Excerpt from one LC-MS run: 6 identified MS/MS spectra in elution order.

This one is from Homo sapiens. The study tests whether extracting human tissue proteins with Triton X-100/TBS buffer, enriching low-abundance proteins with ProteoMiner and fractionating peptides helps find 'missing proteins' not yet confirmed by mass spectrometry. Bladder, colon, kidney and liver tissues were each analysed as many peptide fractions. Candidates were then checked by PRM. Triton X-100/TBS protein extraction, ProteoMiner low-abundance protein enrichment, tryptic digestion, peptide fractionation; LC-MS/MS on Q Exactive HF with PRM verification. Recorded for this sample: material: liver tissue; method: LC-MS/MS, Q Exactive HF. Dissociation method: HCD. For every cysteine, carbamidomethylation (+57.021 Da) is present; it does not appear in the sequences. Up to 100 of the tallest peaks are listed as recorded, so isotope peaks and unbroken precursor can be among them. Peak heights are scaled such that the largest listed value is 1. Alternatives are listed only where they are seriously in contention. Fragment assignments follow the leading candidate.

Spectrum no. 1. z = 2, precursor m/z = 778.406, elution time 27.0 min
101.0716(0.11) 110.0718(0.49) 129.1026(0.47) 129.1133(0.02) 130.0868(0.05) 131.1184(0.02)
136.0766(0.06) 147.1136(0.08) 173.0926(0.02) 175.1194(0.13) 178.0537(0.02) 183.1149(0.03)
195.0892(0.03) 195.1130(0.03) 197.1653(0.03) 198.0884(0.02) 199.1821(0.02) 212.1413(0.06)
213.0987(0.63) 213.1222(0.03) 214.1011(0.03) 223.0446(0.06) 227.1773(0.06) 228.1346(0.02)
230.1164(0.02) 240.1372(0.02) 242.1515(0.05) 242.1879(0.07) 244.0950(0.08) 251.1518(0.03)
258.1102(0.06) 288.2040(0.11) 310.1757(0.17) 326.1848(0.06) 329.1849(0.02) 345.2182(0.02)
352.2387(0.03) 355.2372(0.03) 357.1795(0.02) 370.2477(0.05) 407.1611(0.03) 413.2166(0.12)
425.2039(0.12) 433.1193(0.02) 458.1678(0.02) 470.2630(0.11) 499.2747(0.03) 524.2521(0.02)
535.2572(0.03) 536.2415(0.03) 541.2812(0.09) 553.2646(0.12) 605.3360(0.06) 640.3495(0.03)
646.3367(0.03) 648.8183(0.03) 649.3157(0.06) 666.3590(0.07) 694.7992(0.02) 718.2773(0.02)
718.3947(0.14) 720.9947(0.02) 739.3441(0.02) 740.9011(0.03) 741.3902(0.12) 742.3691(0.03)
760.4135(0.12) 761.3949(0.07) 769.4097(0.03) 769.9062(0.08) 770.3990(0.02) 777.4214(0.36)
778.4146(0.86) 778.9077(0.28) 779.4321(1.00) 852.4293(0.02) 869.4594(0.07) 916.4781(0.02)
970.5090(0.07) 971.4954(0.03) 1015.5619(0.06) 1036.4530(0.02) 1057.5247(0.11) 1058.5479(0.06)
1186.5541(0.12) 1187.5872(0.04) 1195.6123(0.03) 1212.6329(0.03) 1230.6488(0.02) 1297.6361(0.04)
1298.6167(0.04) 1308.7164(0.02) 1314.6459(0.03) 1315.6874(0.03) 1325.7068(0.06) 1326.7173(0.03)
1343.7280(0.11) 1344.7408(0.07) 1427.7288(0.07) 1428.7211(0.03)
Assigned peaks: parent++ (778.4146), y2+ (213.0987), H immonium (110.0718), y4+ (413.2166), y11+ (1186.5541), y7+ (741.3902), y10+ (1057.5247), Q immonium (101.0716), b12+ (1343.7280), y5+ (541.2812), parent-NH3++ (769.9062), y8+ (869.4594), b2+ (242.1879), y9+ (970.5090), y13+ (1427.7288), b12+ M+1 (1344.7408), y12-NH3++ (649.3157), int QE (258.1102), b12-H2O+ (1325.7068), b9+ (1015.5619), y3+ (326.1848), b3+ (370.2477), int LQ (242.1515), y12-NH3+ (1297.6361), int LH (251.1518), y6+ (640.3495), b9-H2O++ (499.2747), b3-H2O+ (352.2387), b12-H2O+ M+1 (1326.7173), parent-H2O++ (769.4097), b11-H2O+ (1212.6329), y12-H2O++ (648.8183), y12+ (1314.6459), y13+ M+1 (1428.7211), y2+ M+1 (214.1011), y2-H2O+ (195.0892), b13++ (740.9011), b8+ (916.4781), int QTV (329.1849), b11+ (1230.6488), int VQ (228.1346), y8-NH3+ (852.4293), int TQ (230.1164), y5-NH3+ (524.2521)
Rank 1: KLQESTQTVQSLHG
Estimated confidence: 99%

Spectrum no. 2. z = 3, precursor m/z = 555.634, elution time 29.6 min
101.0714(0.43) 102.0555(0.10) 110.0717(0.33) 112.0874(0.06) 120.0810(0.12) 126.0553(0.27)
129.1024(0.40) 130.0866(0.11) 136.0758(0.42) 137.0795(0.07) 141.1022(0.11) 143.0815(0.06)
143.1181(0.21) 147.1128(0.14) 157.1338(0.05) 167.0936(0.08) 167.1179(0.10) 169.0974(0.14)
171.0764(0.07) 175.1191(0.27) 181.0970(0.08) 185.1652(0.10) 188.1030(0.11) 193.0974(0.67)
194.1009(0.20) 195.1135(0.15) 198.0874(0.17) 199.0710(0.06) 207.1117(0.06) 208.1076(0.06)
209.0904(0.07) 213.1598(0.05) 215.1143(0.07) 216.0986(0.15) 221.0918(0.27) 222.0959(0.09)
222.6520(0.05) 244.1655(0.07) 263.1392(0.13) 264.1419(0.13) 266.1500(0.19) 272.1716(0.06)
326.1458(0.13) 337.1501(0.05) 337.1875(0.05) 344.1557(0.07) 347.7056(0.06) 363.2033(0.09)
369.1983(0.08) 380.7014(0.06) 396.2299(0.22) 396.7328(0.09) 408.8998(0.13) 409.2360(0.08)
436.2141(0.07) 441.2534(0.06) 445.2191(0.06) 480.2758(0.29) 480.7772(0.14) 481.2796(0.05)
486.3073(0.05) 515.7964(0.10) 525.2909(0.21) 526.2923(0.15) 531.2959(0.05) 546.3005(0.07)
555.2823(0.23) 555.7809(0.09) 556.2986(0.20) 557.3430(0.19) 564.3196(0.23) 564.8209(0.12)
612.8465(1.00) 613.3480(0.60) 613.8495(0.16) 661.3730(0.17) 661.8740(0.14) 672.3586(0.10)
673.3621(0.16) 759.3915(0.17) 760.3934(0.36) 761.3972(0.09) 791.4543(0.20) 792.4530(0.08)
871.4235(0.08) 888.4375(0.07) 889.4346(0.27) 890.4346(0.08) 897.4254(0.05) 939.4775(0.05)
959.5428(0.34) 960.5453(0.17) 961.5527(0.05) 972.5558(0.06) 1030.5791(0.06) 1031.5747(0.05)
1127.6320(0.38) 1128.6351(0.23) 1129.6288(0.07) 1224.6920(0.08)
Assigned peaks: y12++ (612.8465), y12++ M+1 (613.3480), Q immonium (101.0714), y11+ (1127.6320), y9+ (959.5428), H immonium (110.0717), y9++ (480.2758), y1+ (175.1191), y11++ (564.3196), y11+ M+1 (1128.6351), y7++ (396.2299), y7+ (791.4543), y5+ (557.3430), int PPA (266.1500), y9+ M+1 (960.5453), y13++ (661.3730), b2-H2O+ (198.0874), y12++ M+2 (613.8495), b2+ (216.0986), y9++ M+1 (480.7772), y13++ M+1 (661.8740), b3-H2O+ (326.1458), y11++ M+1 (564.8209), a2+ (188.1030), y10++ (515.7964), int PPPA (363.2033), y7++ M+1 (396.7328), y7+ M+1 (792.4530), y12+ (1224.6920), y11+ M+2 (1129.6288), b3+ (344.1557), y2+ (272.1716), y10+ (1030.5791), y13+++ (441.2534), b2-NH3+ (199.0710), R-NH3 immonium (112.0874), y6++ (347.7056), int PPPAPA (531.2959), y9+ M+2 (961.5527), y4+ (486.3073), int PAPA (337.1875), y9++ M+2 (481.2796), y10+ M+1 (1031.5747)
Rank 1: NTQPPPAPAPHATLPR
Estimated confidence: 99%

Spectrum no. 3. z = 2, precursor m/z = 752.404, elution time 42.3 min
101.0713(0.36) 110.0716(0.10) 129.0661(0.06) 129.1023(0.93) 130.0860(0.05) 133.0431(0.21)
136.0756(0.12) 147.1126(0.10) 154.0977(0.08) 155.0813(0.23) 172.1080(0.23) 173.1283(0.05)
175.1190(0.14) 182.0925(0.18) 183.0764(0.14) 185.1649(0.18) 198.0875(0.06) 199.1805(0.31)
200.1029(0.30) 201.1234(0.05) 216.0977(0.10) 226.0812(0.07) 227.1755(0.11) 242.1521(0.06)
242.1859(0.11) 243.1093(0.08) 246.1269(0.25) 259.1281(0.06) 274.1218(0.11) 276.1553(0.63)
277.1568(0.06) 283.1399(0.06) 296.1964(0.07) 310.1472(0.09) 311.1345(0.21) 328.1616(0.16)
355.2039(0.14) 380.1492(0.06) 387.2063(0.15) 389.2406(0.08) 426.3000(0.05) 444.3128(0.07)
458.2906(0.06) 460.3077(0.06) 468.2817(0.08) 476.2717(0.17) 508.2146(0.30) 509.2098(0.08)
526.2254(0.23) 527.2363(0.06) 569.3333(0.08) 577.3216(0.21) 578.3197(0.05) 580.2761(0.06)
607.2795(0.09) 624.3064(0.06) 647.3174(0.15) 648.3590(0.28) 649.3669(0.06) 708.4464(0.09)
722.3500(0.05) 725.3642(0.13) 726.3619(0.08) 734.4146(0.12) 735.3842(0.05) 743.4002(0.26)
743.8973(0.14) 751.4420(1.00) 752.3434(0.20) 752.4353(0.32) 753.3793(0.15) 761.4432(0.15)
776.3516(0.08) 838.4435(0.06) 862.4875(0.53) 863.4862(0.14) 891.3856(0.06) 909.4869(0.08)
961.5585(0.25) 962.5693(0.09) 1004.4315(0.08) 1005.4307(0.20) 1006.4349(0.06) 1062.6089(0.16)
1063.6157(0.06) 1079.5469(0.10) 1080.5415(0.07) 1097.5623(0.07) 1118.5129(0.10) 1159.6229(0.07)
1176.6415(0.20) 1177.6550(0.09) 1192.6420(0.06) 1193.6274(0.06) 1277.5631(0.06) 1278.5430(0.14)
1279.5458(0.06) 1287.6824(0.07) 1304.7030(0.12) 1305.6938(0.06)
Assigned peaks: y2+ (276.1553), y8+ (862.4875), a1+ (101.0713), b2+ (200.1029), y6+ (648.3590), parent-H2O++ (743.4002), y9+ (961.5585), b5-NH3+ (526.2254), a2+ (172.1080), y5+ (577.3216), b3-NH3+ (311.1345), y11+ (1176.6415), b2-H2O+ (182.0925), y4+ (476.2717), y10+ (1062.6089), b3+ (328.1616), y7+ (761.4432), b2-NH3+ (183.0764), y8+ M+1 (863.4862), parent-H2O++ M+1 (743.8973), b7-H2O+ (725.3642), y12+ (1304.7030), int IK (242.1859), int NT (216.0977), y11+ M+1 (1177.6550), b3-H2O+ (310.1472), y9+ M+1 (962.5693), b7-H2O+ M+1 (726.3619), int QN (243.1093), b9-H2O+ (909.4869), y3+ (389.2406), y11-NH3+ (1159.6229), b11-H2O+ (1097.5623), y12-NH3+ (1287.6824), y2-NH3+ (259.1281), b8-H2O+ (838.4435), y10+ M+1 (1063.6157), b6-H2O+ (624.3064), y6+ M+1 (649.3669), int NT-H2O (198.0875), y2+ M+1 (277.1568), y5+ M+1 (578.3197), int TV-CO (173.1283), int TV (201.1234)
Rank 1: QAQNTVTLATSIKE
Estimated confidence: 99%

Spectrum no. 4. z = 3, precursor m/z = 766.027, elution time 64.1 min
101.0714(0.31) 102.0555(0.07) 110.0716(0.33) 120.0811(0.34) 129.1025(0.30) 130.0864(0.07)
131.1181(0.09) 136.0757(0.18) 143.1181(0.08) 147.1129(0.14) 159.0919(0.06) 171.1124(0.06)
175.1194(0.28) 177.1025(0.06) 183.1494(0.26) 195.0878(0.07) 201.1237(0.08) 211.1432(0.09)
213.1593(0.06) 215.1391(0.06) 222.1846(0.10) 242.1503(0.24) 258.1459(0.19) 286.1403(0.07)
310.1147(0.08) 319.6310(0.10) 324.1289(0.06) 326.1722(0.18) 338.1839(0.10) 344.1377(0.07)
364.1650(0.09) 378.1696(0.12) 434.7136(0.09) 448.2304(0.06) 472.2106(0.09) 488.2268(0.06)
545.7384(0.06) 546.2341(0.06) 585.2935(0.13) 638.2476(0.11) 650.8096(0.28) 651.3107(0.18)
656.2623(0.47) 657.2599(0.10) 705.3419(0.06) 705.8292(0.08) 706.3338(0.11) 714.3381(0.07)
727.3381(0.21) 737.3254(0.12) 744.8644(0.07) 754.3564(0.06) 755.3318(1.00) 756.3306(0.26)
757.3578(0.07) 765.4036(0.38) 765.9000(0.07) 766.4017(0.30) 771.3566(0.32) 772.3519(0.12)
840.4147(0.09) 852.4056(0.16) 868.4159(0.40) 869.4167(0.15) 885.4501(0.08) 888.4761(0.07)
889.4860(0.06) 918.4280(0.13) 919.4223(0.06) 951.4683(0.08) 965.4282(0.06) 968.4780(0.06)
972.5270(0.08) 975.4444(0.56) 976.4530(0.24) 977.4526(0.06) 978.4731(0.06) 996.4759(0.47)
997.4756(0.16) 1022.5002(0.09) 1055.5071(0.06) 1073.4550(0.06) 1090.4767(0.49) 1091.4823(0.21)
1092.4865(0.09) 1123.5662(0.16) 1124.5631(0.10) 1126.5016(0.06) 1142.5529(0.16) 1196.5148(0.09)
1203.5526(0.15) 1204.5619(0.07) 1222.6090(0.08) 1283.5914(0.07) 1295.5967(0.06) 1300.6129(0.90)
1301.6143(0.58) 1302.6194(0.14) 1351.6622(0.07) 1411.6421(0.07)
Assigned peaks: b8+ (755.3318), y11+ (1300.6129), y11+ M+1 (1301.6143), y8+ (975.4444), y9+ (1090.4767), b10+ (996.4759), b7+ (656.2623), b9+ (868.4159), F immonium (120.0811), H immonium (110.0716), y6+ (771.3566), Q immonium (101.0714), y1+ (175.1194), y11++ (650.8096), int PL-CO (183.1494), b8+ M+1 (756.3306), int LQ (242.1503), y8+ M+1 (976.4530), a8+ (727.3381), y9+ M+1 (1091.4823), int TGV (258.1459), int PLD (326.1722), y11++ M+1 (651.3107), b10+ M+1 (997.4756), b9+ M+1 (869.4167), y10+ (1203.5526), y11+ M+2 (1302.6194), y4+ (585.2935), y7+ (918.4280), b8-H2O+ (737.3254), b8++ (378.1696), y12-NH3++ (706.3338), b7-H2O+ (638.2476), b7-H2O++ (319.6310), b7+ M+1 (657.2599), b9++ (434.7136), y9+ M+2 (1092.4865), int PL (211.1432), y15-H2O++ (840.4147), y3+ (472.2106), y12-H2O++ (705.8292), y10+ M+1 (1204.5619), y5+ (714.3381), b2+ (195.0878), y12-NH3+ (1411.6421), int LDG (286.1403), E immonium (102.0555), y11-NH3+ (1283.5914), y8+ M+2 (977.4526), b10-H2O+ (978.4731), a10+ (968.4780), y9-NH3+ (1073.4550), y8++ (488.2268), int VL (213.1593), b3+ (324.1289), b15-H2O++ (754.3564), y9++ (545.7384)
Rank 1: HGESSTGVLQPLDGFGELCHR
Estimated confidence: 90%

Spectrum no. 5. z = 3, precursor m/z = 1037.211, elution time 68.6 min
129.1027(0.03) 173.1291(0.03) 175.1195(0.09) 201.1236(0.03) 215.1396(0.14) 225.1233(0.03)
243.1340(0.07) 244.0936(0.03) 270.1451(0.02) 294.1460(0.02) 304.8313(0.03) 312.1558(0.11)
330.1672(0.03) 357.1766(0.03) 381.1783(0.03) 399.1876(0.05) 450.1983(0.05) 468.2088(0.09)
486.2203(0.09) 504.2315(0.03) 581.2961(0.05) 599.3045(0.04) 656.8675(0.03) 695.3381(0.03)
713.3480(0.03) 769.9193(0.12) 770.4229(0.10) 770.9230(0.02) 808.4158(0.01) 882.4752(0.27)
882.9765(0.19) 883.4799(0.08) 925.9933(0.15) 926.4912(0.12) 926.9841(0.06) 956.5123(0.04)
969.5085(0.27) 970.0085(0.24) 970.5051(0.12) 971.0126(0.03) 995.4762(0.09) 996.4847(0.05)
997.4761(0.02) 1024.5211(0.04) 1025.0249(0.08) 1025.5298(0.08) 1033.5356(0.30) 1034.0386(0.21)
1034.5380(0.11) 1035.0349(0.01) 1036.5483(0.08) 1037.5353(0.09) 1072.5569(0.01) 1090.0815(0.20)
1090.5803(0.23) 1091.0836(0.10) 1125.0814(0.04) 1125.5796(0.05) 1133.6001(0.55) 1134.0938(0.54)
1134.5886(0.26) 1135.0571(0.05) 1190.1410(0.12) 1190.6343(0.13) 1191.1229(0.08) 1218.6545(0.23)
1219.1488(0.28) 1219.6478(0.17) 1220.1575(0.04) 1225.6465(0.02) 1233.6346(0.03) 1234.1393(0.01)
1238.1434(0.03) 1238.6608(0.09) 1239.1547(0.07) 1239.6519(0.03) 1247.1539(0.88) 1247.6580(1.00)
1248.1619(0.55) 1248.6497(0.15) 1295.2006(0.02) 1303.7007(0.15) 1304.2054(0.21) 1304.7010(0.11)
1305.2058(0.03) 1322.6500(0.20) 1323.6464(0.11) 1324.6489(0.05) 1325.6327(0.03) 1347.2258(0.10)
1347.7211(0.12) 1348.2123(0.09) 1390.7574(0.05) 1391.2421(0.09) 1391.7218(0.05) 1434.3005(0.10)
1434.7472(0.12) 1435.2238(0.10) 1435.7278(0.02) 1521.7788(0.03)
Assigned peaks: y23++ M+1 (1247.6580), y23++ (1247.1539), y23++ M+2 (1248.1619), y20++ (1133.6001), y20++ M+1 (1134.0938), y18++ (1033.5356), y22++ M+1 (1219.1488), y15++ (882.4752), y17++ (969.5085), y20++ M+2 (1134.5886), y17++ M+1 (970.0085), y19++ M+1 (1090.5803), y22++ (1218.6545), y18++ M+1 (1034.0386), y24++ M+1 (1304.2054), y19++ (1090.0815), y15++ M+1 (882.9765), y22++ M+2 (1219.6478), y24++ (1303.7007), y16++ (925.9933), a2+ (215.1396), y21++ M+1 (1190.6343), y13++ (769.9193), y25++ M+1 (1347.7211), y21++ (1190.1410), y16++ M+1 (926.4912), y17++ M+2 (970.5051), y18++ M+2 (1034.5380), b3-H2O+ (312.1558), y24++ M+2 (1304.7010), y25++ (1347.2258), y13++ M+1 (770.4229), y19++ M+2 (1091.0836), y25++ M+2 (1348.2123), y1+ (175.1195), y23-NH3++ (1238.6608), b5-H2O+ (486.2203), y18-NH3++ M+1 (1025.5298), y15++ M+2 (883.4799), y18-NH3++ (1025.0249), y23-NH3++ M+1 (1239.1547), b2+ (243.1340), y20-NH3++ M+1 (1125.5796), b4-H2O+ (399.1876), y22++ M+3 (1220.1575), y8+ (956.5123), b6-H2O+ (599.3045), y18-H2O++ (1024.5211), y20-NH3++ (1125.0814), int LS (201.1236), b5+ (504.2315), y11++ (656.8675), y23-NH3++ M+2 (1239.6519), int LS-CO (173.1291), b3+ (330.1672), b8-H2O+ (713.3480), y23-H2O++ (1238.1434), y24++ M+3 (1305.2058), y17++ M+3 (971.0126), b2-H2O+ (225.1233), y13++ M+2 (770.9230), y24-NH3++ (1295.2006), y18++ M+3 (1035.0349)
Rank 1: Q(+0.98)LSSSIGGLSLQSSPQPESLRPVNLTQER
Estimated confidence: 99%

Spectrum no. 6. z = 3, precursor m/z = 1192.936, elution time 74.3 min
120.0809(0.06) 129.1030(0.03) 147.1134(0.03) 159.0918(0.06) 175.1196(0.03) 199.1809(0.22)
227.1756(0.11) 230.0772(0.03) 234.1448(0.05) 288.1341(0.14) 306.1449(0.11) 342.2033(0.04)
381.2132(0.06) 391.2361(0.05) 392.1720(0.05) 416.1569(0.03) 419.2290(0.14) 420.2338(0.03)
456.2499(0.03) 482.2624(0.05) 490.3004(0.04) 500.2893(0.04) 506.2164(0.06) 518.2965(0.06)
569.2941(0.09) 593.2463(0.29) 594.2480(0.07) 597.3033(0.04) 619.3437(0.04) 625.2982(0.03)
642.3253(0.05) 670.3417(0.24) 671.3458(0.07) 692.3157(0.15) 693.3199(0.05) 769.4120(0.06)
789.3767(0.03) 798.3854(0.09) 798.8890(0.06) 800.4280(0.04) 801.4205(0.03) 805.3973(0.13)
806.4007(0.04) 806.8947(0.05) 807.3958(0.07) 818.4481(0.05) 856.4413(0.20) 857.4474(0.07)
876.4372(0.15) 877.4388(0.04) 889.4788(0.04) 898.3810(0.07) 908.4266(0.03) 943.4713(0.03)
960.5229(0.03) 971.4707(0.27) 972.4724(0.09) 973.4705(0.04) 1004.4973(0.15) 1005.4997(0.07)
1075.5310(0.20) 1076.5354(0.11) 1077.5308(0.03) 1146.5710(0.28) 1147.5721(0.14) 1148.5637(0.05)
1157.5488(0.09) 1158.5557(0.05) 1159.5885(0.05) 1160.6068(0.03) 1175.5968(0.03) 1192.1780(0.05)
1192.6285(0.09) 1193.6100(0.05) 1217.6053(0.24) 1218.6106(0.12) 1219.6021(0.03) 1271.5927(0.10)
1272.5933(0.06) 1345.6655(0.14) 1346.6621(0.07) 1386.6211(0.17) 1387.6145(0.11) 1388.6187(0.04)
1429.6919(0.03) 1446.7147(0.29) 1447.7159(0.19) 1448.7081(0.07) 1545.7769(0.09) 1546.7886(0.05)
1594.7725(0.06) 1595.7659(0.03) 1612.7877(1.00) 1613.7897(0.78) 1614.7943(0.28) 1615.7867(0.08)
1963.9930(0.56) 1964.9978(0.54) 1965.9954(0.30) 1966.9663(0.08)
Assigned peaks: y19+ (1963.9930), y19+ M+1 (1964.9978), y19+ M+2 (1965.9954), y5+ (593.2463), y14+ (1446.7147), y11+ (1146.5710), y12+ (1217.6053), y10+ (1075.5310), y14+ M+1 (1447.7159), y6+ (692.3157), y8+ (876.4372), y9+ (1004.4973), int GTFL (419.2290), int GTF-H2O (288.1341), y11+ M+1 (1147.5721), y13+ (1345.6655), y7+ (805.3973), y12+ M+1 (1218.6106), y10+ M+1 (1076.5354), int GTF (306.1449), y15+ (1545.7769), y9+ M+1 (1005.4997), y13+ M+1 (1346.6621), y5+ M+1 (594.2480), y14+ M+2 (1448.7081), F immonium (120.0809), W immonium (159.0918), y4+ (506.2164), y3+ (392.1720), y6+ M+1 (693.3199), y15+ M+1 (1546.7886), y8+ M+1 (877.4388), y7+ M+1 (806.4007), y10+ M+2 (1077.5308), y14-NH3+ (1429.6919), y1+ (175.1196), int GTFL M+1 (420.2338)
Rank 1: SEDDWDKVIAVNLKGTFLVTQAAAQALVSNGCR
Estimated confidence: 90%